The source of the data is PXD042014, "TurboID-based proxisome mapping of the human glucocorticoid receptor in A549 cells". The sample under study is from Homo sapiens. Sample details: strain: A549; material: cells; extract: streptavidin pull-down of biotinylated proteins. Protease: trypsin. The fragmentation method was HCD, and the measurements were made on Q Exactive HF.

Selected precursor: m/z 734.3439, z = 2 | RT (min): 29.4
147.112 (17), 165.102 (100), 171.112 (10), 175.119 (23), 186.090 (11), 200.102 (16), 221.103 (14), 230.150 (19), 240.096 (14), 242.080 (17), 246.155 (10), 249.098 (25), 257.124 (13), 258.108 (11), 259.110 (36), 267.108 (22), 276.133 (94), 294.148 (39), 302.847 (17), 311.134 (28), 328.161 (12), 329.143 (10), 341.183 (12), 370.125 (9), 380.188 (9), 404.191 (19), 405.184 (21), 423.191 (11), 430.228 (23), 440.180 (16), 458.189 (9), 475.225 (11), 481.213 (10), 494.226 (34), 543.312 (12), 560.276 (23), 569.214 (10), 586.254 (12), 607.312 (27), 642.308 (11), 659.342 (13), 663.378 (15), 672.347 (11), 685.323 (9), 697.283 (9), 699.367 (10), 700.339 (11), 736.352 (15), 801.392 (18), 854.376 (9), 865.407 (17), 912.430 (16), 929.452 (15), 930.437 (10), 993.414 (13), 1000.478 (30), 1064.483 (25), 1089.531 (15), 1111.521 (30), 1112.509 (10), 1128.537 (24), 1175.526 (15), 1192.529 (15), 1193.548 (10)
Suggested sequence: FQQAQEELAEM[Oxidation]K [0.99]
PTMs: oxidation on M11
Monoisotopic mass: 1466.6711 Da
Matched intensity: 45%
Bonds covered: 10 of 11
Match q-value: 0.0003
Source protein: Ankycorbin (RAI14, Q9P0K7)
Taxon: Homo sapiens
Neutral mass: 1466.673 Da
Assignments:
y1: 147.112
y2: 294.148
y3: 423.191
y4: 494.226
y5: 607.312
y6: 736.352
y7: 865.407
y9: 1064.483
b2: 276.133
b3: 404.191
b4: 475.225
y2-CH4SO: 230.150
y3-H2O: 405.184
y4-CH4SO: 430.228
y5-CH4SO: 543.312
y7-CH4SO: 801.392
y8-CH4SO: 929.452
y10-NH3: 1175.526
b2-NH3: 259.110
b5-NH3: 586.254
int(AQE-H2O): 311.134
int(QQA): 328.161
int(AQE): 329.143
int(AQEE): 458.189